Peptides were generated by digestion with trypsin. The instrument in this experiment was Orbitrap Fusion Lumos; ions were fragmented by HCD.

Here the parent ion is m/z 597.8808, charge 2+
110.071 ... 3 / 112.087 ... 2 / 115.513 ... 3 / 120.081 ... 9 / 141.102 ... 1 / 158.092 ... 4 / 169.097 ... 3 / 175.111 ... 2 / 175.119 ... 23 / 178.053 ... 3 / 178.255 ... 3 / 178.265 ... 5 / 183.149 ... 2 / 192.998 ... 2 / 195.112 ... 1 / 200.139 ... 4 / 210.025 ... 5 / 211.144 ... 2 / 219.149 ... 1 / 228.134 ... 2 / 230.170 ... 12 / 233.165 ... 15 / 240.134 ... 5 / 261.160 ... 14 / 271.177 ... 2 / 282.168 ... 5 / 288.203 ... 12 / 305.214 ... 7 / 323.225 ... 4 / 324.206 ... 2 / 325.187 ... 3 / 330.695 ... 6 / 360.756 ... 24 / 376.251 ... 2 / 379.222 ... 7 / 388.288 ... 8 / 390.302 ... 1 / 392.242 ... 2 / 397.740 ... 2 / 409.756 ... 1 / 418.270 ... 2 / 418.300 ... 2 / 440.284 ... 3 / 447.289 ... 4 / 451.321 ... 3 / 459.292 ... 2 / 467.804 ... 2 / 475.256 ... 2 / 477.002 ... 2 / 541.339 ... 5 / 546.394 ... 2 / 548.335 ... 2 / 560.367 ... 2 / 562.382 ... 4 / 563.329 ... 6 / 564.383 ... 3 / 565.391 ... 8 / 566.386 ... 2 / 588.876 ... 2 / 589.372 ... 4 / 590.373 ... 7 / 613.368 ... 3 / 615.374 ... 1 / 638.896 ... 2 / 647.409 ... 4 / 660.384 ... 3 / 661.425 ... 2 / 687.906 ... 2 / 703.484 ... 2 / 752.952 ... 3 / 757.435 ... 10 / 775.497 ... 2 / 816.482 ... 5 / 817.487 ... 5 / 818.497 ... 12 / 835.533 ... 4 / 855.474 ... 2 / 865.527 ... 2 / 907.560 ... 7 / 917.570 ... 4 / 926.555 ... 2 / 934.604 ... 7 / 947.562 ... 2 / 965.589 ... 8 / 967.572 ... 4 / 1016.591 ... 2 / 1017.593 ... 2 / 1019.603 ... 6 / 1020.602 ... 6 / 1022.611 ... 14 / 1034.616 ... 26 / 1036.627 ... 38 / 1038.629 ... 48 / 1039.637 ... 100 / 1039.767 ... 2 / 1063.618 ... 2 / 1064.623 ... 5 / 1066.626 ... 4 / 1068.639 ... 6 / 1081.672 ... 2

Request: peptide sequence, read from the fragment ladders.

The precursor at m/z 597.8808 with charge 2+ has a neutral mass of 1193.747 Da.

y series, C-terminal residue first, counted from water plus a proton (19.018):
y1 175.119: +156.101 = R
y2 288.203: +113.084 = L/I
y4 835.533: +547.330 = tentatively D + K(+304.21), order unknown
y5 934.604: +99.071 = V
y6 1081.672: +147.068 = F
The whole peptide (MH+) lies 113.08 above the last y ion, matching L/I

In the b series, reading runs from the N-terminus and begins at a proton (1.007):
b2 261.160: +260.153 = tentatively F + L/I, order unknown
b4 475.256: +214.096 = tentatively D + V, order unknown
b5 907.560: +432.304 = K(+304.21)
From the final b ion to the full peptide (MH+, water subtracted): 269.18 = tentatively L/I + R, order unknown

Given the precursor mass, the b ion at 475.256 and the y ion at 835.533 break bonds that are 115.03 apart: D

The sequence assigned to this spectrum is LFVDK(+304.21)IR, and its computed mass is 1193.746 Da. The steps do not tell L from I, so the letters chosen there are not shown by the ladders.

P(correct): 0.98
What each peak is:
- imm. R-NH3, 112.087
- imm. F, 120.081
- y1-NH3, 158.092
- y1, 175.119
- a2, 233.165
- b2, 261.160
- y2-NH3, 271.177
- y2, 288.203
- cleaved tag, 305.214
- y4-NH3^2, 409.756
- y4^2, 418.270
- y5-NH3^2, 459.292
- y5^2, 467.804
- b4, 475.256
- y6^2, 541.339
- precursor-H2O^2, 588.876
- precursor-NH3^2, 589.372
- VDK(+304.21) internal, 647.409
- DK(+304.21)I internal, 661.425
- y3-NH3, 703.484
- y4, 835.533
- b5, 907.560
- y5-NH3, 917.570
- y5, 934.604
- y6, 1081.672